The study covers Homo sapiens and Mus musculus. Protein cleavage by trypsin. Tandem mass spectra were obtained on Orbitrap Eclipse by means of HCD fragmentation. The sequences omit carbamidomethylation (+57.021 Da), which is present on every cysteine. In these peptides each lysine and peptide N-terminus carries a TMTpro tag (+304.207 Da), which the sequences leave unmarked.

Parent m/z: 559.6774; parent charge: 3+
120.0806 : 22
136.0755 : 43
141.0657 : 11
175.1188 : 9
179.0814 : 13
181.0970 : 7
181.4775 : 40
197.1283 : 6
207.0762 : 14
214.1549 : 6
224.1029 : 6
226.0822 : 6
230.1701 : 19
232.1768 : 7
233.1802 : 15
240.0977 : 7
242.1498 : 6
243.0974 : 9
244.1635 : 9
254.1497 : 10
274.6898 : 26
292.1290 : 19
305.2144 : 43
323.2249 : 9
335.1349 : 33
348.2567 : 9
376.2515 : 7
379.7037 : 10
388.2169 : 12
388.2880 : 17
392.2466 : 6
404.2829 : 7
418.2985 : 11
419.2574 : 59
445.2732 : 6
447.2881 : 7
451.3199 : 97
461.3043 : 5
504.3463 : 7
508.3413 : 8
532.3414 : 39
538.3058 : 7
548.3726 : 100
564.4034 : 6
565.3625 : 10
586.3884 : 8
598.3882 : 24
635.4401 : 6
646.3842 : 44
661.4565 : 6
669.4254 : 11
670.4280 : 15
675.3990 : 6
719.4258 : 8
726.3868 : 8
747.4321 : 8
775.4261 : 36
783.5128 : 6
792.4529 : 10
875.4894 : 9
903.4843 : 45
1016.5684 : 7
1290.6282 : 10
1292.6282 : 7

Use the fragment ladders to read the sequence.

Taking the precursor at m/z 559.6774 with its charge of 3+, we get a neutral mass of 1676.010 Da.

y-ion ladder, read starting at the C-terminus, from H2O plus a proton (19.018):
y1 451.3199: +432.3021 = K(+304.21)
y2 548.3726: +97.0527 = P
y3 661.4565: +113.0839 = L/I
Subtracting the last y ion from MH+: 1015.56 = a gap that this step does not resolve

The b series is read from the N-terminus and starts from a proton (1.007):
b1 419.2574: +418.2501 = N with the terminal +304.21
b2 532.3414: +113.0840 = L/I
b3 646.3842: +114.0428 = N
b4 775.4261: +129.0419 = E
b5 903.4843: +128.0582 = Q
b6 1016.5684: +113.0841 = L/I
Last b ion to whole peptide (MH+, less water): 642.44 = a gap that this step does not resolve

This spectrum was matched to NLNEQLLPK, which has a computed mass of 1676.012 Da. Telling L from I takes more than these masses.

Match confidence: 99%
Marked peaks: 451.32 -> y1 +K, 548.37 -> y2 +P, 274.69 -> y2 2+, 661.46 -> y3 +L, 419.26 -> b1 +N, 532.34 -> b2 +L, 646.38 -> b3 +N, 775.43 -> b4 +E, 903.48 -> b5 +Q, 1016.57 -> b6 +L, 504.35 -> a2, 747.43 -> a4, 875.49 -> a5, 214.15 -> internal-QL-CO, 242.15 -> internal-QL, 305.21 -> whole tag